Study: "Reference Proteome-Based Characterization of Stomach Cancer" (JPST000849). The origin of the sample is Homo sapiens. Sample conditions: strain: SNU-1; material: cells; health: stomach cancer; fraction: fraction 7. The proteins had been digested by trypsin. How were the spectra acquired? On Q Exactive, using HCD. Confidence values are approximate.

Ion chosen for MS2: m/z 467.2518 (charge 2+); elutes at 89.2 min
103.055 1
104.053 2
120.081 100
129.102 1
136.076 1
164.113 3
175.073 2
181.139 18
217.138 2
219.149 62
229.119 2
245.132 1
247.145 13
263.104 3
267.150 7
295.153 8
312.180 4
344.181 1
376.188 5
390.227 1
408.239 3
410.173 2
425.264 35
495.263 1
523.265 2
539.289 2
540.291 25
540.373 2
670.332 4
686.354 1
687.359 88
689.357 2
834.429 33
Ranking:
  VFFDLMR[Label:13C(6)] - near certain, 99%
Mods: a heavy SILAC label on R7 | Elemental formula: C38[13C]6H66N10O10S | Mass error: +0.5 ppm | Share of listed intensity explained: 95% | Observed mass: 932.489 Da
Fragment matches:
103.055 1 ?
104.053 2 imm(M)
120.081 100 imm(F)
129.102 1 ?
136.076 1 ?
164.113 3 y1-NH3
175.073 2 ?
181.139 18 y1
217.138 2 internal LM-CO
219.149 62 a2
229.119 2 internal DL
245.132 1 internal LM
247.145 13 b2
263.104 3 internal FD
267.150 7 ?
295.153 8 y2-NH3
312.180 4 y2
344.181 1 y5++
376.188 5 internal FDL
390.227 1 ?
408.239 3 y3-NH3
410.173 2 internal FFD
425.264 35 y3
495.263 1 ?
523.265 2 y4-NH3
539.289 2 ?
540.291 25 y4
540.373 2 ?
670.332 4 y5-NH3
686.354 1 ?
687.359 88 y5
689.357 2 ?
834.429 33 y6